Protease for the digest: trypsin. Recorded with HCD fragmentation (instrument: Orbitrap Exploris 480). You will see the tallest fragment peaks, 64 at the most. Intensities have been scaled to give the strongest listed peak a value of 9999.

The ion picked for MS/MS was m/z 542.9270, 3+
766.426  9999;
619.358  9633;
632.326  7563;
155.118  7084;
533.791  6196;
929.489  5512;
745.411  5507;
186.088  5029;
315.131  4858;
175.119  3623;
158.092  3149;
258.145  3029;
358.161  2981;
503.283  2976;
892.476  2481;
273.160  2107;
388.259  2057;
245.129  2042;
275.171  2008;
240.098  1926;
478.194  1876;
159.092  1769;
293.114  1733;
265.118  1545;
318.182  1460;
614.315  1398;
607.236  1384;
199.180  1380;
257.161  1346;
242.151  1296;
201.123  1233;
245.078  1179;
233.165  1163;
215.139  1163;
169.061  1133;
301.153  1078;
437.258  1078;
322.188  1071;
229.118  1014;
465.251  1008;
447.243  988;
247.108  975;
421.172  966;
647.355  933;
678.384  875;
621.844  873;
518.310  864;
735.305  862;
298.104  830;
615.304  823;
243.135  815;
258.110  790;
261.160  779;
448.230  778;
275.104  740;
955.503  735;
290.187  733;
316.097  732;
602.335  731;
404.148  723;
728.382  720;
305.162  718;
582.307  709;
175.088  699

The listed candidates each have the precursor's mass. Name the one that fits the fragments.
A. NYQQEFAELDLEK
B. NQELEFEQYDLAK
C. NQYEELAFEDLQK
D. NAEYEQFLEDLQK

D, i.e. NAEYEQFLEDLQK. b and y ions matched to peaks: 0 for A, 1 for B, 4 for C and 10 for D.

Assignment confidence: high, 99%
Fragment assignments:
y5 632.326
y6 745.411
b2 186.088
b3 315.131
a2 158.092
y2-NH3 258.145
int LED 358.161
y4 503.283
y7 892.476
y3 388.259
y2 275.171
b4 478.194
y5-H2O 614.315
b5 607.236
y2-H2O 257.161
b2-NH3 169.061
int YEQ 421.172
b3-NH3 298.104
y5-NH3 615.304
y6-NH3 728.382